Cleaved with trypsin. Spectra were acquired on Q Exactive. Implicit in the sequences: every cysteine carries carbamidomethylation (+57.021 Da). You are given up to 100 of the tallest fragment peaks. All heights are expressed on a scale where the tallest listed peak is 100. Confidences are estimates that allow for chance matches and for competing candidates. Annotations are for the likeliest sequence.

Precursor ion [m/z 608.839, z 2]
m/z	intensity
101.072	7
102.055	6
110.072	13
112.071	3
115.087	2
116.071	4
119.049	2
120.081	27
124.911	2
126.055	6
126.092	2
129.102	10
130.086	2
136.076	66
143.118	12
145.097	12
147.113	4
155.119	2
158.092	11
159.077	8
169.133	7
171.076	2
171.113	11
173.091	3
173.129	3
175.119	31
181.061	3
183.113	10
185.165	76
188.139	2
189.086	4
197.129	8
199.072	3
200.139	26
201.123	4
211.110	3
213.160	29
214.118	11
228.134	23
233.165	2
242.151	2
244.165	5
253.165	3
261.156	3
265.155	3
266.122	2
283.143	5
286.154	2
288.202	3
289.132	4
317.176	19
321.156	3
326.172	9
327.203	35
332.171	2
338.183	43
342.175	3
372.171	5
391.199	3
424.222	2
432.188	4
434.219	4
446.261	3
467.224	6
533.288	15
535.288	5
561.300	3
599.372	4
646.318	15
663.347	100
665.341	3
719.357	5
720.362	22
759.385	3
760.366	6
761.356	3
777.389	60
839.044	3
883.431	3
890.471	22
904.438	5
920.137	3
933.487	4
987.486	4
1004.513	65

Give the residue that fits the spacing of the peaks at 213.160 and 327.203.
With a residue mass of 114.043, asparagine (N) matches the gap of 114.043.

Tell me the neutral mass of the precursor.
With 1.00728 as the proton mass, (m/z − 1.00728) × 2 = 1215.663 Da.

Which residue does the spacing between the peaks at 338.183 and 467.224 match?
The gap is 129.041, which matches glutamate (E), residue mass 129.043.

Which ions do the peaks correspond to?
y1 +R: 175.119
y2 +Y: 338.183
y3 +E: 467.224
y5 +PV: 663.347
y6 +N: 777.389
y7 +L: 890.471
y8 +N: 1004.513
b2 +LV: 213.160
b3 +N: 327.203
y1-NH3: 158.092
y2-NH3: 321.156
y5-NH3: 646.318
y6-H2O: 759.385
y6-NH3: 760.366
y8-NH3: 987.486
a2: 185.165
PV-CO internal: 169.133
PV internal: 197.129
NL-CO internal: 200.139
VN internal: 214.118
NL internal: 228.134
PVE internal: 326.172
NLN internal: 342.175
immonium E: 102.055
immonium Y: 136.076

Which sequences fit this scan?
LVNLNPVEYR, confident, 99%

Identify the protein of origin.
4Fe4S-binding SPASM domain-containing protein (TPE_2227, S6A4R7, Treponema pedis), residues 61 to 70.